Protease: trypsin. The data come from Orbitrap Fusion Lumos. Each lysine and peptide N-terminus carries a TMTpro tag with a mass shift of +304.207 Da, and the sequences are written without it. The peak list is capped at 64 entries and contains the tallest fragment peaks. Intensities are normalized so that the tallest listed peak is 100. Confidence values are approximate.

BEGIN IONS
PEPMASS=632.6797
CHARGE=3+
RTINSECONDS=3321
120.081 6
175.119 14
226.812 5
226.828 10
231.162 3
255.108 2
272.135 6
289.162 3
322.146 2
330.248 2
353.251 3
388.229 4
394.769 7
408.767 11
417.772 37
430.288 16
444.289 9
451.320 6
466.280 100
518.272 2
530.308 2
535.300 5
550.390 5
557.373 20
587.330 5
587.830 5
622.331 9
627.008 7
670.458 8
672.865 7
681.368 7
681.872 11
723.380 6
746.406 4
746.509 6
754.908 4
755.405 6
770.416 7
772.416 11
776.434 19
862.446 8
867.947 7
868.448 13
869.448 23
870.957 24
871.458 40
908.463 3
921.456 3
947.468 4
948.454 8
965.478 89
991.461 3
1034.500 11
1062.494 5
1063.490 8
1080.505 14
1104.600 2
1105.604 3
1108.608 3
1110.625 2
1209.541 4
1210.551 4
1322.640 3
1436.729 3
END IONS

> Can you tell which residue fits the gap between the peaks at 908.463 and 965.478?
Subtraction gives 57.015, which matches the residue mass of glycine (G) (57.021).

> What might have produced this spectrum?
RLLEN[Deamidated]GANTSFVNR (0.99)

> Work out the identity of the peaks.
175.119: y1, 289.162: y2, 388.229: y3, 535.300: y4, 622.331: y5, 723.380: y6, 908.463: y8, 965.478: y9, 1080.505: y10, 1209.541: y11, 1322.640: y12, 231.162: b1++, 408.767: b4++, 466.280: b5++, 530.308: b7++, 587.330: b8++, 681.368: b10++, 754.908: b11++, 272.135: y2-NH3, 518.272: y4-NH3, 947.468: y9-H2O, 948.454: y9-NH3, 1062.494: y10-H2O, 1063.490: y10-NH3, 557.373: b2-NH3, 670.458: b3-NH3, 672.865: b10-NH3++, 627.008: precursor-NH3+++, 120.081: imm(F), 587.830: b8++ isotope, 681.872: b10++ isotope, 755.405: b11++ isotope, 1210.551: y11 isotope

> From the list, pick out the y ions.
y1, y2, y3, y4, y5, y6, y8, y9, y10, y11 and y12.